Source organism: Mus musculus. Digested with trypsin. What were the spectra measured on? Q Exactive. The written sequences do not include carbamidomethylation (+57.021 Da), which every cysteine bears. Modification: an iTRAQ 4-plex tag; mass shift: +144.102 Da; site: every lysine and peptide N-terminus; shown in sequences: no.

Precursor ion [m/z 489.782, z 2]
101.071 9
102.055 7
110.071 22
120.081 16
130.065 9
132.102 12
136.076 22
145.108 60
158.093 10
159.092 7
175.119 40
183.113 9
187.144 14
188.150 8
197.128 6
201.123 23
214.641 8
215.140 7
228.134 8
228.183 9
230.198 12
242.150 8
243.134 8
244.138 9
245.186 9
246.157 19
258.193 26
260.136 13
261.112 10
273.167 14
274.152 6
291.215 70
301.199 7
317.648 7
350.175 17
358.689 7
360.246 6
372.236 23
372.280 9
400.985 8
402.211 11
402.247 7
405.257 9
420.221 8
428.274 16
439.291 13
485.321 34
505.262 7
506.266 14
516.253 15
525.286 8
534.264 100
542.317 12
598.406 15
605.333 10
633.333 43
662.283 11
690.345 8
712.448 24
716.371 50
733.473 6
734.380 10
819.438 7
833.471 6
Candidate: TSSNVTII
How sure: high
Mods: only the fixed ones; Chemical formula: C39[13C]3H75N10[15N]O15; Calculated monoisotopic mass: 977.5515 Da; Explained intensity: 36%; Cleavages seen: 6 of 7; Organism: Mus musculus; Precursor neutral mass: 977.549 Da
What each peak is: 132.10: y1 | 145.11: whole tag | 245.19: y2 | 246.16: b1 | 402.21: b3-H2O | 420.22: b3 | 506.27: a4 | 516.25: b4-H2O | 534.26: b4 | 542.32: y5-NH3 | 605.33: a5 | 633.33: b5 | 716.37: b6-H2O | 734.38: b6